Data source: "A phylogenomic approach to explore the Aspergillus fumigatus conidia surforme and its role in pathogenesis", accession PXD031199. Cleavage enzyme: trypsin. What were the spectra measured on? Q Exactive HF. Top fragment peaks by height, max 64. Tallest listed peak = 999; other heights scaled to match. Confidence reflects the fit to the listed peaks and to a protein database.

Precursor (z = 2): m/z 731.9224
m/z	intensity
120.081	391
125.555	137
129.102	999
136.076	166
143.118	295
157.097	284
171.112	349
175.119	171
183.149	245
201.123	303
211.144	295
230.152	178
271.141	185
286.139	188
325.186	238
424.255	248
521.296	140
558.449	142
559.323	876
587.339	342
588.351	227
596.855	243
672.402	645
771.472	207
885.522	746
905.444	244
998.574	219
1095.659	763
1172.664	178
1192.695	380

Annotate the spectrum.
- 129.102: a(2)
- 559.323: y(5)
- 1095.659: y(10)
- 885.522: y(8)
- 672.402: y(6)
- 1192.695: y(11)
- 201.123: int(SL)
- 211.144: int(PI)
- 157.097: b(2)
- 424.255: int(PINV)
- 183.149: int(PI-28)
- 596.855: y(11)^2
- 325.186: int(PIN)
- 588.351: y(11)-17^2
- 771.472: y(7)
- 271.141: b(3)
- 175.119: y(1)

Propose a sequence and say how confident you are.
GVNPPINVLPSLSR (very high)

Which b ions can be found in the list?
b2 and b3.

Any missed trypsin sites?
None present.

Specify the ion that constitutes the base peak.
The ion a(2) gives the peak at m/z 129.102; it corresponds to the first 2 residues (GV), charge 1+, minus CO.